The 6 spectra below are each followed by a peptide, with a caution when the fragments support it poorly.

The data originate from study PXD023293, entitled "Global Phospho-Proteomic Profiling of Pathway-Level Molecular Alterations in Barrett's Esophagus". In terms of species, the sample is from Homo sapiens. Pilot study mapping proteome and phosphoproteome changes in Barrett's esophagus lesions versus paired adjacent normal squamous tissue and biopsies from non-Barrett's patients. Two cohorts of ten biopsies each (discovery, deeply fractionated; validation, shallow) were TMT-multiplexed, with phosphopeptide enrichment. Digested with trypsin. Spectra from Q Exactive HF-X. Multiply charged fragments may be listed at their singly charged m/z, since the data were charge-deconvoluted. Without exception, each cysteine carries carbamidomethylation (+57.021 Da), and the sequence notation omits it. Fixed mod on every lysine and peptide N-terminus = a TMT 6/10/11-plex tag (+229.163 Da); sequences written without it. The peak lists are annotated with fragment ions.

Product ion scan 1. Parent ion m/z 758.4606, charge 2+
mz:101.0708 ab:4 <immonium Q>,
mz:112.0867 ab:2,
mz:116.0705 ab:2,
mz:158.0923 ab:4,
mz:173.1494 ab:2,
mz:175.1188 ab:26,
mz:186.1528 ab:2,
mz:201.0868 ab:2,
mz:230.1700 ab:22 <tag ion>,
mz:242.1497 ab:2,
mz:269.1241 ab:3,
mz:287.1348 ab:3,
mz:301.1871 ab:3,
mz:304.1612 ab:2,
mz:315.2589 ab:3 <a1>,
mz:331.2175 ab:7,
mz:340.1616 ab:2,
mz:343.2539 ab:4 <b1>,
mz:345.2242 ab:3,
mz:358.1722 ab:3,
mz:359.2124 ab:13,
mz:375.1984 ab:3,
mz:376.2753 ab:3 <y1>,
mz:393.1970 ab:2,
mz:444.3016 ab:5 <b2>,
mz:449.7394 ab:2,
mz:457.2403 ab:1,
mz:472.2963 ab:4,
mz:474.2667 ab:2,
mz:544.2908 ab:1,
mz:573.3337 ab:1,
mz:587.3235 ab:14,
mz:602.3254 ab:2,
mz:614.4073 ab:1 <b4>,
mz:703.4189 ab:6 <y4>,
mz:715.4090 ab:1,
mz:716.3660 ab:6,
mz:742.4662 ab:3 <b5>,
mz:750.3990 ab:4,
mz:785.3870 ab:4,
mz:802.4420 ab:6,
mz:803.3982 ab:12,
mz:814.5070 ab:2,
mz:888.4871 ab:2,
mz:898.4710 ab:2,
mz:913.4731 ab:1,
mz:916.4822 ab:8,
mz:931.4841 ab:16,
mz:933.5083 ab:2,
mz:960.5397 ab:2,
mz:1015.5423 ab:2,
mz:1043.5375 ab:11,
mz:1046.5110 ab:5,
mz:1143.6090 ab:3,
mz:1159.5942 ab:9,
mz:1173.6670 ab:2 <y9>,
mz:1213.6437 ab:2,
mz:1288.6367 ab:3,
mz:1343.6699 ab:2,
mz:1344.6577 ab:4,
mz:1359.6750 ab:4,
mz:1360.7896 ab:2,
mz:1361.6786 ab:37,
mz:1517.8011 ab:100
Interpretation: ITIGQAPTEK - fairly confident, 90%
Modifications: only the fixed ones
Error: -0.5 ppm
From protein: C-1-tetrahydrofolate synthase, cytoplasmic (MTHFD1, P11586)

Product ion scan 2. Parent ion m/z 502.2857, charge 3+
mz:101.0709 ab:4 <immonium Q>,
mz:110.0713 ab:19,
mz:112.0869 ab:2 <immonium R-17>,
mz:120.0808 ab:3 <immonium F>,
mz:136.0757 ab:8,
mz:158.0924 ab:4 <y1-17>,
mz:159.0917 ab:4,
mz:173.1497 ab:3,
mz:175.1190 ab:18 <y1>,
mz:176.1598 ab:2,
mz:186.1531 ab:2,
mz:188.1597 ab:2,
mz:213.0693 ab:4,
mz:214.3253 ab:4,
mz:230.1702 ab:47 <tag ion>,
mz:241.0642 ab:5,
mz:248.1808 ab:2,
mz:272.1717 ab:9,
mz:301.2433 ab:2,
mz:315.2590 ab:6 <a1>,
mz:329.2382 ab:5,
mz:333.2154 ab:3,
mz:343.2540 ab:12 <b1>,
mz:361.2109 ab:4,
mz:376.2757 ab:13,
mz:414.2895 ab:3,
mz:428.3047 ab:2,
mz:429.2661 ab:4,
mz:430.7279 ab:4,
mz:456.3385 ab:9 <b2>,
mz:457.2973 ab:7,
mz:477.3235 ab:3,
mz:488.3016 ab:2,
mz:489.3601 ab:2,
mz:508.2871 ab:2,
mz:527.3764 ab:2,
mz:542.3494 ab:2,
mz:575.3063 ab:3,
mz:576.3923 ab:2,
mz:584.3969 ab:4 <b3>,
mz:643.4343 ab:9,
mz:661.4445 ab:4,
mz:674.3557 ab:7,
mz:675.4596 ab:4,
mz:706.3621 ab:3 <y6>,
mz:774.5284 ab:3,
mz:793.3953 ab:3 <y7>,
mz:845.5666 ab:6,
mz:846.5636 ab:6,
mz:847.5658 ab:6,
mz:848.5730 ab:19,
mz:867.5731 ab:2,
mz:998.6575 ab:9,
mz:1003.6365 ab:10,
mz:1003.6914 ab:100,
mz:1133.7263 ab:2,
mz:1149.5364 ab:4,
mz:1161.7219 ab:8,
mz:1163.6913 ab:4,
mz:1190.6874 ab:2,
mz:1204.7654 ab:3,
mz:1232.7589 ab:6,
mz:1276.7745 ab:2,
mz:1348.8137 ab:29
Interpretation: LLQQSGAQQFR - fairly confident, 90%
Modifications: only the fixed ones
Error: -0.5 ppm
From protein: UAP56-interacting factor (FYTTD1, Q96QD9)

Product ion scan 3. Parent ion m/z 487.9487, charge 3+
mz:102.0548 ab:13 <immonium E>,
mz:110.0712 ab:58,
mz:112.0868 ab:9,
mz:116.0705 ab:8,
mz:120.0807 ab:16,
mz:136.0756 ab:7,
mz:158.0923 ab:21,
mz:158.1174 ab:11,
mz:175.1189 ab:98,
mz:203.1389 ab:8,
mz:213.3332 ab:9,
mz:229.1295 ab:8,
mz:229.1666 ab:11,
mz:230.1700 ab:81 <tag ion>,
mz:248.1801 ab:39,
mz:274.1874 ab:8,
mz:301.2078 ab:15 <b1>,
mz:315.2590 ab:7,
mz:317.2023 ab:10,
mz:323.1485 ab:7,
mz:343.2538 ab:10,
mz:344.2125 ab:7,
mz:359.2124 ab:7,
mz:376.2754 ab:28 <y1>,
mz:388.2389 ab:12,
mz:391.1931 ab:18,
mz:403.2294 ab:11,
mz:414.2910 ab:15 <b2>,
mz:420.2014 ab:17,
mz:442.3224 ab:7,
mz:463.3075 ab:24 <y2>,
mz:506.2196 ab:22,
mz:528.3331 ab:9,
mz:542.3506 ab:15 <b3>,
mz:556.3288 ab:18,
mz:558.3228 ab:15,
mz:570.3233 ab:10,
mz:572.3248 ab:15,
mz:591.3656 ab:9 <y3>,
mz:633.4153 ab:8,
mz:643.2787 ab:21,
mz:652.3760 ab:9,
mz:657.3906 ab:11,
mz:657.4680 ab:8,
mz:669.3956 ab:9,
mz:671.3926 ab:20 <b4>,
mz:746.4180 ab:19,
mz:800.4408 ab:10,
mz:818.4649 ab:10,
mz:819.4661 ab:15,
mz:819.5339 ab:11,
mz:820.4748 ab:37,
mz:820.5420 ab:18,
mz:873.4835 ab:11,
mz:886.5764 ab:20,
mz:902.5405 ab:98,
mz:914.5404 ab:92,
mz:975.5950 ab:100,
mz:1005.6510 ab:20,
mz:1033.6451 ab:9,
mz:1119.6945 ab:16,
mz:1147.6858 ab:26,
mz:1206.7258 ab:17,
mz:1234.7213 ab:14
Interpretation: ALQEAEQSK - fairly confident, 90%
Modifications: only the fixed ones
Error: +0.1 ppm
From protein: E3 ubiquitin-protein ligase TRIM47 (TRIM47, Q96LD4)

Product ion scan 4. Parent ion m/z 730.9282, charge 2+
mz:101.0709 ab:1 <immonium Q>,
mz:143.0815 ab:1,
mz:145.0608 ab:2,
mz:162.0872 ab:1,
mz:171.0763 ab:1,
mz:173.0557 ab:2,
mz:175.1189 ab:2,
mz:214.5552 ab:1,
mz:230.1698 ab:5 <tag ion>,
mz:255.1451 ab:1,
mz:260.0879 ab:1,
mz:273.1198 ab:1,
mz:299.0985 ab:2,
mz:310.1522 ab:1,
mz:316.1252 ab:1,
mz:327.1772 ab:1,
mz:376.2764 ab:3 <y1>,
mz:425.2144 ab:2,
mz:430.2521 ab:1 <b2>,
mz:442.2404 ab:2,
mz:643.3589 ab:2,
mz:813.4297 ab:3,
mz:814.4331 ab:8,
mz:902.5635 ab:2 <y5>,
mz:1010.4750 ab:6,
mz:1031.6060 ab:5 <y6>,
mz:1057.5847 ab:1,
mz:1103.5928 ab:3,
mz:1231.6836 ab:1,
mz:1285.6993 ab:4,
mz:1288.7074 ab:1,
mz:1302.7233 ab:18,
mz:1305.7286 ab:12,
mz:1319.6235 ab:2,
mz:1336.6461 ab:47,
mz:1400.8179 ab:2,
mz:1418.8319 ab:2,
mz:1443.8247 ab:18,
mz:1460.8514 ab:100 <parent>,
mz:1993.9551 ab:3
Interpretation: AEEREQIK - fairly confident, 90%
Modifications: only the fixed ones
Error: +1.2 ppm

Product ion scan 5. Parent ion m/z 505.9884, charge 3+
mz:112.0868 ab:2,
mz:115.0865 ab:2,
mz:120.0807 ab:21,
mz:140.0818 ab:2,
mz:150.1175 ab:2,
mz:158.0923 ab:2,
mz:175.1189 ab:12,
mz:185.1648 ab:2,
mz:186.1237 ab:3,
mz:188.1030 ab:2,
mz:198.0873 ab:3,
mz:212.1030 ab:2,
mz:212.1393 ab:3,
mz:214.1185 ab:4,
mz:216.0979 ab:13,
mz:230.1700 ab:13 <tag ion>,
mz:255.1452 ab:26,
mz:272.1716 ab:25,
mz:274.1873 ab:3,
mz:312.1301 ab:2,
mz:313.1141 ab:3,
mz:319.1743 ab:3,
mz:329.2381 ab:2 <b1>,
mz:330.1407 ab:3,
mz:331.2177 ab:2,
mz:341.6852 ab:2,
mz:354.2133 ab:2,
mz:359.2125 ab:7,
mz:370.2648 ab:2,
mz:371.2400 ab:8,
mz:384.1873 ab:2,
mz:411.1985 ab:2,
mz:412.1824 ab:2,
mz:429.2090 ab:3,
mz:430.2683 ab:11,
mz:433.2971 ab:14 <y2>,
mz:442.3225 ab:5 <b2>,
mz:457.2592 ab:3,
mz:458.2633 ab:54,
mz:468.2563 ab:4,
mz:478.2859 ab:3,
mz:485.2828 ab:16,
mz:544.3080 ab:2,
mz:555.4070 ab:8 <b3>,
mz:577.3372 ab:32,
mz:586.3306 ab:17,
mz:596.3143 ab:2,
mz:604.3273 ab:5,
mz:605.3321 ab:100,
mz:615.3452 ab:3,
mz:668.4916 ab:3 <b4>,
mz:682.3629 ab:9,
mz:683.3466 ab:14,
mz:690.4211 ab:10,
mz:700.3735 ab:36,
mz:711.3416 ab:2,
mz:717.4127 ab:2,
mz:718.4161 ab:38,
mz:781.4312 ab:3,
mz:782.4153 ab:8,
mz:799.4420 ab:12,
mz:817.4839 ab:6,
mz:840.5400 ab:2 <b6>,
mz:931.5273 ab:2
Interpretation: VIILGDSGVGK - fairly confident, 90%
Modifications: only the fixed ones
Error: -0.3 ppm
From protein: Ras-related protein Rab-7a (RAB7A, P51149)

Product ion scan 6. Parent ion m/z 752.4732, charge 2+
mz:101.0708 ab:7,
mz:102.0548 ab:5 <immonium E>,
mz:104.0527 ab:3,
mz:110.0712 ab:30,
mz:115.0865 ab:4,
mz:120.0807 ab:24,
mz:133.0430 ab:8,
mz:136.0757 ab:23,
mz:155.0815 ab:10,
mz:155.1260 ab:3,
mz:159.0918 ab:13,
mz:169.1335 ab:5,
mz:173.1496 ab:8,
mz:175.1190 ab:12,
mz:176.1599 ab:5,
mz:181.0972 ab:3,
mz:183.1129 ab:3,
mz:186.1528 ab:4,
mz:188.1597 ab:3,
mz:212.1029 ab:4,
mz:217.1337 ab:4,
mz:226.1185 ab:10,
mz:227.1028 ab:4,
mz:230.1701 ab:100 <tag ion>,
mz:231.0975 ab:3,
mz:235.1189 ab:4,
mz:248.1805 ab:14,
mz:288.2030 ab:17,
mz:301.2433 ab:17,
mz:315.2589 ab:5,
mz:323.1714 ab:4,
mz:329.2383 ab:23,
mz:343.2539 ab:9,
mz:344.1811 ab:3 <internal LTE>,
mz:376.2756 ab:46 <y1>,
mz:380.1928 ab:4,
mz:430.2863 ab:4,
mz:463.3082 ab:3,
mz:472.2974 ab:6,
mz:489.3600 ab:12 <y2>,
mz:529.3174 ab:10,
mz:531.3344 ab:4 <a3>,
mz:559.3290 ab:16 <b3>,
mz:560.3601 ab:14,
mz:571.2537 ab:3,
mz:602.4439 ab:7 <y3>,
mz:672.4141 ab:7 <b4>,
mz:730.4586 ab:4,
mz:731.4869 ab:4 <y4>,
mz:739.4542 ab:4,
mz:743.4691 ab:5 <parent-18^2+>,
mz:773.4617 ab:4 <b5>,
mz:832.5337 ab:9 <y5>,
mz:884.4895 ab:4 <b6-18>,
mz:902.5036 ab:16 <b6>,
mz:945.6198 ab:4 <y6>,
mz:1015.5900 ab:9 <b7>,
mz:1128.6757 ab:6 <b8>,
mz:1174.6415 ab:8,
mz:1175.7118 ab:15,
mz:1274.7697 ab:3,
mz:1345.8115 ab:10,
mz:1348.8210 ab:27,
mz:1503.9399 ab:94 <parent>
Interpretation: DTLLTEILK - tentative, 45% / DTLTLEILK - doubtful, 25%